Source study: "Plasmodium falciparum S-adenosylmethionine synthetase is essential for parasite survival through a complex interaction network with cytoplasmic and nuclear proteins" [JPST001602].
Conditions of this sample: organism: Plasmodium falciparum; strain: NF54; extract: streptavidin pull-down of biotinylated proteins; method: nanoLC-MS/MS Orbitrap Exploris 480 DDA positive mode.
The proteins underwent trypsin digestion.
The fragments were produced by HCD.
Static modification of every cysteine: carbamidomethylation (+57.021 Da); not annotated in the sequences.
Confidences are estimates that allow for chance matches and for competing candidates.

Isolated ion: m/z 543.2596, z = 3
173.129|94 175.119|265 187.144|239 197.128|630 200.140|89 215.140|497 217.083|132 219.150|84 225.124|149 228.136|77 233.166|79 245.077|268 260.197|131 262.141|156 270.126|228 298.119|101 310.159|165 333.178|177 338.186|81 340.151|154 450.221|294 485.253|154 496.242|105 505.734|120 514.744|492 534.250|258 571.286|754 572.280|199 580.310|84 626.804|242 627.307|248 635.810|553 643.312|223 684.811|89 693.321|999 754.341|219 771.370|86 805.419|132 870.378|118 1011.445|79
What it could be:
  ELDEIEREEFYR (prob. 0.99)
Monoisotopic mass: 1626.7526 Da
Precursor error: +2.7 ppm
Intensity explained: 60%
Neutral mass: 1626.757 Da
Interpreted peaks:
* 175.119 = y1
* 215.140 = a2
* 217.083 = int. DE-CO
* 225.124 = b2-H2O
* 245.077 = int. DE
* 338.186 = y2
* 340.151 = b3-H2O
* 450.221 = y6 2+
* 485.253 = y3
* 505.734 = y7-H2O 2+
* 514.744 = y7 2+
* 571.286 = y8 2+
* 626.804 = y9-H2O 2+
* 627.307 = y9-H2O 2+ isotope
* 635.810 = y9 2+
* 684.811 = y10-NH3 2+
* 693.321 = y10 2+
* 1011.445 = y7-NH3